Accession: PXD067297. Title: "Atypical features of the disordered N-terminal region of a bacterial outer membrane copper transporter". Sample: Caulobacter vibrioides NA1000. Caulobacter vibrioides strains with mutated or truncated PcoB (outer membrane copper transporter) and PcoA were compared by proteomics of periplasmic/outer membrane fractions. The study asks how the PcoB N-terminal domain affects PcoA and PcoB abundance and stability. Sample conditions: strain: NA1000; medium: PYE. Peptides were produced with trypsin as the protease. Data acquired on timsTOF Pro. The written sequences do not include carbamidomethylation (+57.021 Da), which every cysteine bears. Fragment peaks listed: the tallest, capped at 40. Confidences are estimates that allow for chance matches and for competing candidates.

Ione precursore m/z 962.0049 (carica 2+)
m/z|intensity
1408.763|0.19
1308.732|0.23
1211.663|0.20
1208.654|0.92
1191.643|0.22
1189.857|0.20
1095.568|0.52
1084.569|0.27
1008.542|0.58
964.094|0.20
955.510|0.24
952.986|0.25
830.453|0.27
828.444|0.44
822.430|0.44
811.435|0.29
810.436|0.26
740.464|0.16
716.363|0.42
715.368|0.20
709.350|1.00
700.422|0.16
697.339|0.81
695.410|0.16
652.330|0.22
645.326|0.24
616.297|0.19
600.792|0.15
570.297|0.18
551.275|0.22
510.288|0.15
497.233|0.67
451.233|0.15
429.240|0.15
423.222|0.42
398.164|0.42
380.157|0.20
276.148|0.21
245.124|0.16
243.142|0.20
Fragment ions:
b5-H2O: 398.164
y3: 423.222
b6-H2O: 497.233
y4: 551.275
b7: 616.297
y5: 652.330
b8-H2O: 697.339
y6: 709.350
b8: 715.368
b9-H2O: 810.436
y7: 822.430
b9: 828.444
parent-H2O 2+: 952.986
y9: 1008.542
y10: 1095.568
y11-NH3: 1191.643
y11: 1208.654
y13: 1408.763
Best match: AADGTVTVLSSVIGTQFEK
Match confidence: 99%
Monoisotopic mass: 1921.9997 Da | Mass error: -2.3 ppm | Share of listed intensity explained: 63% | Cleavages seen: 10 of 18 | From protein: tRNA N6-adenosine threonylcarbamoyltransferase (tsaD, Q9ABZ9) | Species: Caulobacter vibrioides | Measured neutral mass: 1921.995 Da | Order taken from the database: A1-V6, S11-V12, F17-K19